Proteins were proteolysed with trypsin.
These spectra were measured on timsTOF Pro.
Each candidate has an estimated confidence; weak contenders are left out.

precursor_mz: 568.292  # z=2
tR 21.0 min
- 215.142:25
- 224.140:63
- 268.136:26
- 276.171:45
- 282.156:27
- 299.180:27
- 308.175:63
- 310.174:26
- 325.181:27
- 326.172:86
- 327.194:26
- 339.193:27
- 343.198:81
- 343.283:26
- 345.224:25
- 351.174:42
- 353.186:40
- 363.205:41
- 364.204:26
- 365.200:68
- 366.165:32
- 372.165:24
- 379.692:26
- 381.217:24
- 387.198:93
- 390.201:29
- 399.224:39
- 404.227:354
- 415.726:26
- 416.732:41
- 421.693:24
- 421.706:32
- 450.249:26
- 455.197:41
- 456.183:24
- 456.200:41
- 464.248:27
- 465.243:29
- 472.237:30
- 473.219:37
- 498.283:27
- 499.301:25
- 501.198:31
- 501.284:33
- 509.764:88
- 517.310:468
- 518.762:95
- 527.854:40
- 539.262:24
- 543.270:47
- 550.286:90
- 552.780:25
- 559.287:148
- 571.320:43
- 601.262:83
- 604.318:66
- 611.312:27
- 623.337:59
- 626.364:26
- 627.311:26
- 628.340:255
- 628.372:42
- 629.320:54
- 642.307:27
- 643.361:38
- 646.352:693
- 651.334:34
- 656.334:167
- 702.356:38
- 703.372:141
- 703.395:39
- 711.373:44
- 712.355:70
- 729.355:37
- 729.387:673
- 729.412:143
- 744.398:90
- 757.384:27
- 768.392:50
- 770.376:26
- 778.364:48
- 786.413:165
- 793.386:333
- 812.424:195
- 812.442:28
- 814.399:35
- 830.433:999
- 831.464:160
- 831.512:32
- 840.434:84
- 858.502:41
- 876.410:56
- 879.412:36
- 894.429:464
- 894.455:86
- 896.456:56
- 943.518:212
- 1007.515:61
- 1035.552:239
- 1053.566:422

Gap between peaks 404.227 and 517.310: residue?
Gap 113.083: leucine or isoleucine (L/I), residue mass 113.084.

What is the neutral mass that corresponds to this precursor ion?
(m/z − 1.00728) × 2 = 1134.569 Da.

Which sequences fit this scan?
QLTM[+15.9949]EIQTR
Confidence in the match: 99%
Next best: none

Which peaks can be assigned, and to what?
ion	m/z
b2-H2O	224.140
y2	276.171
b3-H2O	325.181
b3-NH3	326.172
b3	343.198
y3-NH3	387.198
y3	404.227
internal-EIQT	472.237
y4-H2O	499.301
y4	517.310
prec-H2O^2+	559.287
b5-H2O	601.262
y5-H2O	628.340
y5-NH3	629.320
y5	646.352
y6-CH4SO	729.387
y6	793.386
y7-CH4SO	830.433
y7-H2O	876.410
y7	894.429
y8-CH4SO	943.518
y8	1007.515

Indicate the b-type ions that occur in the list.
b3.

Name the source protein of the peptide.
Alpha-2-macroglobulin (LOC106580937, A0ABM3DLD8, Salmo salar), residues 1022 to 1030 (other genes whose proteins hold it: 7).